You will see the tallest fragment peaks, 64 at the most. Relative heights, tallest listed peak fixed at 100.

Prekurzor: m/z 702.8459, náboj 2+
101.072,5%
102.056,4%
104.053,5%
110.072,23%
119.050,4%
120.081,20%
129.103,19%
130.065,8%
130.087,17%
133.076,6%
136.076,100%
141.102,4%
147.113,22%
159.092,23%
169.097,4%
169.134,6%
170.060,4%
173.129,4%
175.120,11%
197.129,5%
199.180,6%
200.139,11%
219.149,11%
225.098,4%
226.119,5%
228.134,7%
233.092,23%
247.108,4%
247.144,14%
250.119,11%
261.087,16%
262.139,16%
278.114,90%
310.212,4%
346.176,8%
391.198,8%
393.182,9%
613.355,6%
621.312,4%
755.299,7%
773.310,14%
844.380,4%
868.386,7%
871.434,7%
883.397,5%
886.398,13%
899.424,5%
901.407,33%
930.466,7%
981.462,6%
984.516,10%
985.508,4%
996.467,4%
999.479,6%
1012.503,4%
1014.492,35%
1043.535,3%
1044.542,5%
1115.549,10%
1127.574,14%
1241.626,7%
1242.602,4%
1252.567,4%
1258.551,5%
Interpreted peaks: nothing assigned
Candidate peptides: not identified
Measured neutral mass: 1403.677 Da

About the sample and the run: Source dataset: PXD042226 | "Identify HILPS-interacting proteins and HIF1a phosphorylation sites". Source species: Homo sapiens. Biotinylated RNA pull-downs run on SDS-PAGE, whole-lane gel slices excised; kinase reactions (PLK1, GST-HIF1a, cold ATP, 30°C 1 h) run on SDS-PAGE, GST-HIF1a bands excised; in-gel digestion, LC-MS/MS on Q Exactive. Protein cleavage by trypsin. These are HCD spectra acquired on Q Exactive.